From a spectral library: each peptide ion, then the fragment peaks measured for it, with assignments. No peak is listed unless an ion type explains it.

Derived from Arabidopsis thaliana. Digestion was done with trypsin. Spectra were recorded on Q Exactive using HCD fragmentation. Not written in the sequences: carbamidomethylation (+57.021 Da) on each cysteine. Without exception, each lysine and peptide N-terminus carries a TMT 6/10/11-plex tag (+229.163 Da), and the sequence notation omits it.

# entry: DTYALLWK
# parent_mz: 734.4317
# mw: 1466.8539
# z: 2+
m/z	Abund	annotation
136.07	13	immonium Y
159.09	6	immonium W
230.17	100	cleaved tag
317.20	4	a1
345.20	17	b1
376.27	33	y1
418.25	5	a2
446.24	9	b2
562.35	19	y2
581.31	6	a3
609.30	16	b3
652.35	4	a4
675.44	10	y3
680.34	27	b4
765.43	4	a5
788.52	5	y4
793.43	22	b5
906.50	12	b6
END
How sure: confident

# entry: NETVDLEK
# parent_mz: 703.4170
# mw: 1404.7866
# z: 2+
m/z	Abund	annotation
230.17	100	cleaved tag
316.23	8	a1
344.22	22	b1
376.28	37	y1
445.27	14	a2
473.26	25	b2
505.33	17	y2
546.32	7	a3
574.31	25	b3
618.42	43	y3
645.39	6	a4
655.38	4	b4-H2O
673.39	17	b4
694.41	8	parent-H2O++
694.90	16	parent-NH3++
733.44	19	y4
771.39	3	b5-NH3
788.42	68	b5
832.52	10	y5
901.50	12	b6
933.56	13	y6
1030.54	18	b7
1062.61	9	y7
END
How sure: confident

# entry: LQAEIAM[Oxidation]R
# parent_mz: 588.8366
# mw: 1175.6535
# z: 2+
m/z	Abund	annotation
112.09	5	immonium R-NH3
158.09	5	y1-NH3
175.12	24	y1
230.17	31	cleaved tag
315.26	3	a1
343.26	9	b1
442.27	3	y4-CH4SO
471.31	5	b2
542.35	4	b3
556.84	100	parent-CH4SO++
642.36	3	y6-CH4SO
643.40	4	a4
671.39	17	b4
770.42	6	y7-CH4SO
784.48	8	b5
855.52	6	b6
END
How sure: confident

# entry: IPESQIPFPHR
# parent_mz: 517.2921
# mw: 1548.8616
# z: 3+
m/z	Abund	annotation
110.07	43	immonium H
120.08	34	immonium F
158.09	7	y1-NH3
175.12	67	y1
216.10	7	internal SQ
217.13	28	internal PF-CO
230.17	72	cleaved tag
235.12	21	internal PH
245.13	10	internal PF
295.15	8	y2-NH3
315.26	15	a1
343.25	70	b1
392.21	21	y3-NH3
409.23	41	y3
556.30	10	y4
569.34	35	b3
638.37	15	b4-H2O
653.35	100	y5
656.38	24	b4
756.45	14	a5
757.44	11	a5 M+1
766.44	10	y6
784.44	48	b5
880.50	10	b6-NH3
END
How sure: confident